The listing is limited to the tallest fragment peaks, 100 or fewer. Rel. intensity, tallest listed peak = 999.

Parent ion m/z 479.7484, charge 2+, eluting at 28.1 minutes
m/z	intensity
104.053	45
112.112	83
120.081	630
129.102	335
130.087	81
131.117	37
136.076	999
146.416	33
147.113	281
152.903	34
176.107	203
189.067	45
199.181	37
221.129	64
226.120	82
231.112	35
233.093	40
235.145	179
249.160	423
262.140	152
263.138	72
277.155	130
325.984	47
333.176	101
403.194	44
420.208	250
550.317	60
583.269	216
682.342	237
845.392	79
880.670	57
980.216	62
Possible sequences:
1. IYVYSADK | 0.99
Molecular formula: C45H67N9O14
Theoretical neutral mass: 957.4807 Da
Precursor error: +1.6 ppm
Source protein: UDP-N-acetylmuramoyl-tripeptide--D-alanyl-D-alanine ligase (murF, S6A4N8)
Residues: 264-271
Neutral mass: 957.482 Da
Fragment annotation: immonium Y at 136.076 | a2+ at 249.160 | y1-H2O+ at 129.102 | y1+ at 147.113 | y4+ at 420.208 | y6+ at 682.342 | y5+ at 583.269 | internal-YV-CO at 235.145 | y2+ at 262.140 | b2+ at 277.155 | y3+ at 333.176 | y1-NH3+ at 130.087 | y7+ at 845.392 | internal-YV at 263.138

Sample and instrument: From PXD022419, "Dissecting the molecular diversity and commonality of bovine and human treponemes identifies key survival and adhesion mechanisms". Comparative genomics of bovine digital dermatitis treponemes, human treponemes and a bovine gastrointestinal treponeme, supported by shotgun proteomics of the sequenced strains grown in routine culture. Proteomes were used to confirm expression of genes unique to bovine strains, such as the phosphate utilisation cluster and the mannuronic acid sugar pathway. Recorded for this sample: organism: Treponema pedis; material: cell pellet. Digestion protease: trypsin. Data acquired on Q Exactive.